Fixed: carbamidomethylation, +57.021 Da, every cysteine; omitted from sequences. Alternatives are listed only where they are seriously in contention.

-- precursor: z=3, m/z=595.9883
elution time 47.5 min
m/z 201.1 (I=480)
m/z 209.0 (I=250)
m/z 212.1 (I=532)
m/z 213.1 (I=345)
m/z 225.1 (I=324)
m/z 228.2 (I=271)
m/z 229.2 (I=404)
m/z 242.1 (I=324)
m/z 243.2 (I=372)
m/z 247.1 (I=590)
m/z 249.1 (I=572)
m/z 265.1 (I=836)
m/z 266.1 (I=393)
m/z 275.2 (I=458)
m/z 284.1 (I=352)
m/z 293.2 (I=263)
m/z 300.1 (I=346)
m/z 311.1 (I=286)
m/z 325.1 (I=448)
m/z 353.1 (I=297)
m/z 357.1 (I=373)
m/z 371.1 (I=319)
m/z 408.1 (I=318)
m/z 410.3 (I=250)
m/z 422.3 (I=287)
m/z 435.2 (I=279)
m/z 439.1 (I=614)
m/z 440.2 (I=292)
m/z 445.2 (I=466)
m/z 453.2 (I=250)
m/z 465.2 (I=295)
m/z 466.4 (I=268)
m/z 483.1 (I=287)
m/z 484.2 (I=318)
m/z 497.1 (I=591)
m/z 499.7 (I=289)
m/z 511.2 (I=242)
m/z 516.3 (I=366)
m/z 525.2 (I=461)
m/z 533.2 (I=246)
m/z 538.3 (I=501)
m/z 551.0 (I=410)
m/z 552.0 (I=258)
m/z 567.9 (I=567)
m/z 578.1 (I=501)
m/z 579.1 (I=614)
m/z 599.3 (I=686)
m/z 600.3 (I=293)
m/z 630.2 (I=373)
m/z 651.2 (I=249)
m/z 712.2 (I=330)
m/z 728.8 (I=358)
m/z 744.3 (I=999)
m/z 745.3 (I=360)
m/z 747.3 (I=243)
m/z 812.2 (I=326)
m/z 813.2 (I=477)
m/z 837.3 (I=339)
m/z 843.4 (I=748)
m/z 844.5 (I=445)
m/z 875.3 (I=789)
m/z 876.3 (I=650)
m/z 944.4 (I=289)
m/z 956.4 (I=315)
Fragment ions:
- y2, 275.2
- y4, 445.2
- y5, 516.3
- y6, 630.2
- y7, 744.3
- y8, 843.4
- y8²⁺, 422.3
- y9, 956.4
- b2, 293.2
- b10²⁺, 579.1
- a2, 265.1
- y14²⁺ or b14-H2O²⁺, 747.3
- y7+i, 745.3
- y8+i, 844.5
Possible peptides:
#1 EYPNLNVLVNNAGIQK | 99%
Modifications: none | Intensity explained: 26% | Bond coverage: 8 of 15 | Protein's organism: Bacillus subtilis | Neutral mass: 1784.943 Da | Residues the ladder does not order: E1-Y2, P3-V7, G13-I14, Q15-K16

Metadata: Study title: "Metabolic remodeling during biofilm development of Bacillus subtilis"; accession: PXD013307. The material is from Bacillus subtilis subsp. subtilis NCIB 3610 = ATCC 6051 = DSM 10. Sample details: strain: NCIB 3610; material: pellicle biofilm cells; time: 28 h. Protease used: trypsin. Ions fragmented via HCD. MS2 resolution: low (0.5 m/z tolerance).